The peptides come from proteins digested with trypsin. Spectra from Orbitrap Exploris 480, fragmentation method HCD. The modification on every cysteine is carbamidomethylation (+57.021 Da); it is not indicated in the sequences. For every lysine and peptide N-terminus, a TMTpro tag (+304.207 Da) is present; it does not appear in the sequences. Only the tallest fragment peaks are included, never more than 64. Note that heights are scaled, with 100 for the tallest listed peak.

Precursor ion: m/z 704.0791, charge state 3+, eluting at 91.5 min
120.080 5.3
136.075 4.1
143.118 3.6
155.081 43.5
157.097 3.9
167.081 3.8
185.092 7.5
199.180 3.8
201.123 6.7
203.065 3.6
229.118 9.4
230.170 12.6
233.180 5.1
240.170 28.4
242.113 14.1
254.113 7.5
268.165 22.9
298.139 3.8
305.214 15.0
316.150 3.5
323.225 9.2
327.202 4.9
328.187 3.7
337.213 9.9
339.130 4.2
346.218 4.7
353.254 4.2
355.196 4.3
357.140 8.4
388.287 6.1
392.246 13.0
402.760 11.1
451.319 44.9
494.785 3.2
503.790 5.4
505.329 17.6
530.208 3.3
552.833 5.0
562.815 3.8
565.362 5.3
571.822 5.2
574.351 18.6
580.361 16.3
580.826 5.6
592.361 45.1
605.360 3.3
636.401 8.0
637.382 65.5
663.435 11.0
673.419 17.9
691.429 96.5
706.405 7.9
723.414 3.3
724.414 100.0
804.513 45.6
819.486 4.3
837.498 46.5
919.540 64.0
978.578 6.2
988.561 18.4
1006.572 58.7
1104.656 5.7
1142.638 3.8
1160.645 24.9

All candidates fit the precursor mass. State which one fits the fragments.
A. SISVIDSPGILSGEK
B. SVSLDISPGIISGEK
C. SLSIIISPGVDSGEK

It's A: SISVIDSPGILSGEK.

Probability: 0.99
Labelled peaks: 155.081 int PG, 157.097 int SP-CO, 167.081 int SP-H2O, 185.092 int SP, 201.123 int IS, 203.065 int DS, 229.118 int ID, 242.113 int SPG, 268.165 int PGI, 298.139 int IDS-H2O, 305.214 cleaved tag, 316.150 int IDS, 328.187 int VID, 355.196 int SPGI, 357.140 int DSPG, 392.246 b1, 451.319 y1, 505.329 b2, 552.833 y8(2+), 574.351 b3-H2O, 580.361 y2, 592.361 b3, 637.382 y3, 663.435 a4, 673.419 b4-H2O, 691.429 b4, 706.405 y4-H2O, 724.414 y4, 804.513 b5, 819.486 y5-H2O, 837.498 y5, 919.540 b6, 978.578 a7, 988.561 b7-H2O, 1006.572 b7, 1104.656 y8, 1142.638 b9-H2O, 1160.645 b9